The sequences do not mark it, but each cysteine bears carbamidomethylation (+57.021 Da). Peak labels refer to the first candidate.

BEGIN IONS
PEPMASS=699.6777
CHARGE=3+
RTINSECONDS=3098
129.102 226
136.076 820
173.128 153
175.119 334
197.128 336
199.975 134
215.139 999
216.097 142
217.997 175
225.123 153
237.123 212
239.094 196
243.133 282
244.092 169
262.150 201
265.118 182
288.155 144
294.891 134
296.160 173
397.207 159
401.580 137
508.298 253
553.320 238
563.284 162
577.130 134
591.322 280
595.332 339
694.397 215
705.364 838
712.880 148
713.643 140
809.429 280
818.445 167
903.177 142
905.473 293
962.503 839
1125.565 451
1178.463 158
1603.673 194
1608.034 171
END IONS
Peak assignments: y1 +R at 175.12, y2 +S at 262.15, y4 +SK[GG] at 591.32, y4^2 at 296.16, y5 +N at 705.36, y6 +I at 818.45, y7 +S at 905.47, y8 +G at 962.50, y9 +Y at 1125.57, y9^2 at 563.28, b2 +EI at 243.13, b2-H2O at 225.12, b4-H2O at 397.21, a2 at 215.14, int(TN) at 216.10, int(NE) at 244.09, imm. Y at 136.08
Plausible peptides:
1. EIATNNESLYGSINSK[GG]SR [99%]
Mods: a diglycine remnant of ubiquitin on K16
Chemical formula: C86H141N27O34
Mass error: -1.0 ppm
Matched intensity: 59%
Cleavages seen: 9 of 17
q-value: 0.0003
Source protein: Uncharacterized protein (A0A0F7SF53)
Measured neutral mass: 2096.011 Da

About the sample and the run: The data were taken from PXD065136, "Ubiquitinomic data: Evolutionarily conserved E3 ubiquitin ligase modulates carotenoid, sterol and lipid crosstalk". The sample was obtained from Phaffia rhodozyma. Recorded for this sample: strain: CBS 6938; material: cells; time: 12 h culture; extract: K-ε-GG ubiquitin remnant peptide enrichment. Digestion was done with trypsin. The instrument in this experiment was Q Exactive HF-X; ions were fragmented by HCD.